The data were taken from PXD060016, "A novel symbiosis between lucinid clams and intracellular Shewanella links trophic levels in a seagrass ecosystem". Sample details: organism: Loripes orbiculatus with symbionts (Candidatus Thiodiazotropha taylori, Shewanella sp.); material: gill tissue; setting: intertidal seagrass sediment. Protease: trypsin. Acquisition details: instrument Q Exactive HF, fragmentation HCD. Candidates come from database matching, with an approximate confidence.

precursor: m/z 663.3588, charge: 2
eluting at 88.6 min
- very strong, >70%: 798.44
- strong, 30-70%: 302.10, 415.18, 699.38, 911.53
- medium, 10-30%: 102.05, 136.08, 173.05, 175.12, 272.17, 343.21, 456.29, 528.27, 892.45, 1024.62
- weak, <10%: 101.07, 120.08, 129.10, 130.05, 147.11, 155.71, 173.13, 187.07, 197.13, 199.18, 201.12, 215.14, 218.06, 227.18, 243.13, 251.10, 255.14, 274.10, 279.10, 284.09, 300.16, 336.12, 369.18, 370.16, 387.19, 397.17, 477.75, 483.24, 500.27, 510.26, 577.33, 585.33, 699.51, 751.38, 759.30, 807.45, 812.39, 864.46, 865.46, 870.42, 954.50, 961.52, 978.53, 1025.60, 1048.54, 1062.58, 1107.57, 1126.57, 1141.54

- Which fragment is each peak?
  798.44 -> y_7, 911.53 -> y_8, 302.10 -> b_3, 699.38 -> y_6, 415.18 -> b_4, 343.21 -> y_3, 1024.62 -> y_9, 272.17 -> y_2, 528.27 -> b_5, 173.05 -> b_2, 102.05 -> Imm-E, 456.29 -> y_4, 175.12 -> y_1, 300.16 -> int GEL, 585.33 -> y_5, 577.33 -> y_10++, 510.26 -> b_5-H2O, 187.07 -> int GE, 243.13 -> int EL, 199.18 -> int LL-CO, 500.27 -> a_5, 284.09 -> b_3-H2O, 870.42 -> b_8, 387.19 -> a_4, 274.10 -> a_3, 397.17 -> b_4-H2O, 215.14 -> int EL-CO, 255.14 -> y_2-NH3, 227.18 -> int LL

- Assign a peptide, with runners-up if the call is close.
  DGELLVNEIAPR
Posterior probability: 0.99

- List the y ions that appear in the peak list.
  y1, y2, y3, y4, y5, y6, y7, y8, y9 and y10.

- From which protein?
  N5-carboxyaminoimidazole ribonucleotide synthase (purK, A0A9E4KGB8, Candidatus Thiodiazotropha), residues 259 to 270.

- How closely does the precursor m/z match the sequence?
  Using the theoretical m/z of 663.3566, one obtains an error of +3.3 ppm.